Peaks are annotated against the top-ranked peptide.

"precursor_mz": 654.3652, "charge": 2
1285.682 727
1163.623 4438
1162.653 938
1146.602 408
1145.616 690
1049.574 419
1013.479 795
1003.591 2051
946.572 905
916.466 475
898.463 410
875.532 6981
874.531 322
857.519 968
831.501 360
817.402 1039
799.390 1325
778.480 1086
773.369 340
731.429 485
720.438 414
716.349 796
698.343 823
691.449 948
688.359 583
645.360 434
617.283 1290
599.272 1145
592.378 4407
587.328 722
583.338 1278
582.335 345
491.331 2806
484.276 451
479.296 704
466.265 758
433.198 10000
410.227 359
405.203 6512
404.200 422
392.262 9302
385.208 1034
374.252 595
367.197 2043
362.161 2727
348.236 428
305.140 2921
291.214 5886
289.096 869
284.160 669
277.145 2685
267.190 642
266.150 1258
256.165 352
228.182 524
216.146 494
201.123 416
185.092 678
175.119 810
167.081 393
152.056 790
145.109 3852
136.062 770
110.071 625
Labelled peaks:
  145.109 intact tag
  167.081 int(PS-H2O)
  185.092 int(PS)
  201.123 int(VT)
  266.150 int(PSV-H2O)
  277.145 a1
  284.160 int(PSV)
  291.214 y1
  305.140 b1
  362.161 b2
  374.252 y2-H2O
  385.208 int(PSVT)
  392.262 y2
  405.203 a3
  433.198 b3
  484.276 int(PSVTV)
  491.331 y3
  592.378 y4
  599.272 b5-H2O
  617.283 b5
  645.360 p-H2O²⁺
  688.359 a6
  691.449 y5
  698.343 b6-H2O
  716.349 b6
  778.480 y6
  799.390 b7-H2O
  817.402 b7
  857.519 y7-H2O
  875.532 y7
  898.463 b8-H2O
  916.466 b8
  946.572 y8
  1003.591 y9
Match: (itraq4)-C(cam)GAPSVTVTK(itraq4), almost certain, 99%
Mods: an iTRAQ 4-plex tag on the N-terminus, carbamidomethylation on C1 and an iTRAQ 4-plex tag on K10; Theoretical neutral mass: 1306.7159 Da; Bond coverage: 9 of 9; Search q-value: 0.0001; Precursor neutral mass: 1306.716 Da

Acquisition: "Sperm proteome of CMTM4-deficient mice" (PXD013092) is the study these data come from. This one is from Mus musculus. Sample details: material: sperm; itraq mix: Cmtm4 knockout and wild type. Proteins were proteolysed with trypsin. Instrument used: Q Exactive.